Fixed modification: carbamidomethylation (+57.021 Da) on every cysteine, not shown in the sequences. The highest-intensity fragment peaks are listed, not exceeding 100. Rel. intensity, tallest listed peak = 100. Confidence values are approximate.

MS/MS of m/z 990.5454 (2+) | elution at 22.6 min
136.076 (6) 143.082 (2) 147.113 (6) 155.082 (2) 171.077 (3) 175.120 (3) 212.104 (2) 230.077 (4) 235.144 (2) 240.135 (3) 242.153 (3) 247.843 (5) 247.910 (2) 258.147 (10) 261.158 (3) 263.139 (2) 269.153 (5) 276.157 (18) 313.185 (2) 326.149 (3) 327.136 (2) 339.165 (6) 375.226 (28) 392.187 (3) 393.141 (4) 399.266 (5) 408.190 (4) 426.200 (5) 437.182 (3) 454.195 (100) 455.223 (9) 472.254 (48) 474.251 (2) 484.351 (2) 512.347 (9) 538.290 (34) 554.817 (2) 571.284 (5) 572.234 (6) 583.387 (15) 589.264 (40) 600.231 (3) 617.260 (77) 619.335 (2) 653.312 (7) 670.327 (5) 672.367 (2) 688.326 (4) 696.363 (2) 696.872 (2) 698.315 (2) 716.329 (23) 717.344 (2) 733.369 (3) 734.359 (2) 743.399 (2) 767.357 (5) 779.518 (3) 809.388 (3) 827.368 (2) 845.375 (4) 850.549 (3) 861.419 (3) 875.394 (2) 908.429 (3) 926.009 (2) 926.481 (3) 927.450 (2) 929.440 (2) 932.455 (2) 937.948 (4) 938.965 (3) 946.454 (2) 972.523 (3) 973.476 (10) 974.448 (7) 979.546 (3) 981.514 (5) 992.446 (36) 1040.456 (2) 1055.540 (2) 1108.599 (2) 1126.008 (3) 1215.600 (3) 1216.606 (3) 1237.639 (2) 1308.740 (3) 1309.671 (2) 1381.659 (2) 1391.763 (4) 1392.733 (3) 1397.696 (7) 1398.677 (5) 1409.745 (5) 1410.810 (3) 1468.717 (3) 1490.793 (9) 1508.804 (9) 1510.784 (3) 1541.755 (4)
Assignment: E[Methyl]K[Methyl]LIAPVAEEEATVPNNK
Probability: 85%
Chemical formula: C87H146N22O30
Precursor mass error: +9.5 ppm
Bonds covered: 12 of 17
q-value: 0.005
Order not shown by the fragments: E1-L3, P6-V7, P15-N16
Fragment annotation:
| m/z | ion |
|---|---|
| 147.113 | y1 |
| 261.158 | y2 |
| 269.153 | b2-NH3 |
| 326.149 | internal-PNN |
| 399.266 | b3 |
| 455.223 | y4-NH3 |
| 472.254 | y4 |
| 484.351 | a4 |
| 512.347 | b4 |
| 554.817 | b10 2+ |
| 583.387 | b5 |
| 619.335 | b11 2+ |
| 672.367 | y6 |
| 696.363 | b13-H2O 2+ |
| 696.872 | b13-NH3 2+ |
| 743.399 | y7 |
| 779.518 | b7 |
| 850.549 | b8 |
| 981.514 | precursor-H2O 2+ |
| 1391.763 | b13-H2O |
| 1392.733 | b13-NH3 |
| 1397.696 | y13 |
| 1409.745 | b13 |
| 1468.717 | y14 |
| 1490.793 | b14-H2O |
| 1508.804 | b14 |

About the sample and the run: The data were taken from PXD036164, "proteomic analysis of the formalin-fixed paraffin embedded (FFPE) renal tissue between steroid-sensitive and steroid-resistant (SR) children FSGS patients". Sample species: Homo sapiens. The sample: material: kidney biopsy, formalin-fixed paraffin-embedded; clinical group: focal segmental glomerulosclerosis (children). Protease: trypsin. MS2 spectra: HCD, acquired on Q Exactive HF.